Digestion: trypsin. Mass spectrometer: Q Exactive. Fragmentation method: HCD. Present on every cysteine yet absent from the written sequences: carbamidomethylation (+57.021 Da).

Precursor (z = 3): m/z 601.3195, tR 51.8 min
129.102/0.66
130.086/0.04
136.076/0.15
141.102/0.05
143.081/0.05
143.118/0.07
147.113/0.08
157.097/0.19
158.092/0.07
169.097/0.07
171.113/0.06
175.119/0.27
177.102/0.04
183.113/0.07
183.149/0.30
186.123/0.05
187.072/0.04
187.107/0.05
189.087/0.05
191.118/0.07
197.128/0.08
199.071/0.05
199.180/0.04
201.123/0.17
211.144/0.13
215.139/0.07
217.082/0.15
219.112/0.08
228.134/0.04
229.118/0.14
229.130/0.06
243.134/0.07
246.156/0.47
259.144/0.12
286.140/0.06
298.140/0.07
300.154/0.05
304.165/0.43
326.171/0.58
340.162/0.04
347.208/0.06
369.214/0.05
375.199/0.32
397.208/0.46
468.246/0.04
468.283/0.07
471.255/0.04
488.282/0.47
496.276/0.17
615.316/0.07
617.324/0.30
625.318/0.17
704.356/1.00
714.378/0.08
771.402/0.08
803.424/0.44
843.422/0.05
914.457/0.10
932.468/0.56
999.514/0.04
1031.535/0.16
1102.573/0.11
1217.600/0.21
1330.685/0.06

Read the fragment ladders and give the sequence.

The neutral mass of the precursor (m/z 601.3195, 3+) is 1800.937 Da.

y series (read from the C-terminus; start 19.018, water plus a proton):
y1 175.119: +156.101 = R
y2 246.156: +71.037 = A
y4 488.282: +242.126 = a gap consistent with E + L/I, or K + N
y5 617.324: +129.042 = E
y6 704.356: +87.032 = S
y7 803.424: +99.068 = V
y8 932.468: +129.044 = E
y9 1031.535: +99.067 = V
y10 1102.573: +71.038 = A
y11 1217.600: +115.027 = D
y12 1330.685: +113.085 = L/I
What is left from the last y ion to MH+: 471.26 = a stretch that the mass alone does not identify

b ladder as read from the N-terminus, with a proton (1.007) as the base:
b 157.097: +156.090 = a gap consistent with R, or G + V
b 304.165: +147.068 = F
b 375.199: +71.034 = A
b 771.402: +396.203 = a stretch that the mass alone does not identify
b 999.514: +228.112 = a gap consistent with D + L/I, or E + V, or M + P

Between the cleavages of b 375.199 and y 1330.685, by the precursor mass: 97.07 = P

That gives [156.090 Da]FAPLDAVEVSE[242.126 Da]AR; these steps do not settle the rest. L = Leu or Ile.

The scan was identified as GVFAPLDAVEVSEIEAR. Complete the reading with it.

Gap 156.090 -> GV (156.090)
Gap 242.126 -> IE (242.127)
Whole peptide: calculated 1800.926 Da, measured 1800.937.

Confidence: near certain
Fragment matches: a2 129.102, int. AP-CO 141.102, int. AV-CO 143.118, b2 157.097, y1-NH3 158.092, int. AP 169.097, int. AV 171.113, y1 175.119, int. PL-CO 183.149, int. DA 187.072, int. VS 187.107, int. SE-CO 189.087, int. FA-CO 191.118, int. SE-H2O 199.071, int. LD-CO 201.123, int. PL 211.144, int. EI-CO 215.139, int. SE 217.082, int. FA 219.112, int. LD 229.118, y2-NH3 229.130, int. EI 243.134, y2 246.156, int. DAV 286.140, int. LDA 300.154, b3 304.165, int. PLD 326.171, a4 347.208, b4 375.199, int. APLD 397.208, y4-NH3 471.255, y4 488.282, int. PLDAV 496.276, y5 617.324, int. PLDAVE 625.318, y6 704.356, y13(2+) 714.378, b8 771.402, y7 803.424, y8-H2O 914.457, y8 932.468, b10 999.514, y9 1031.535, y10 1102.573, y11 1217.600, y12 1330.685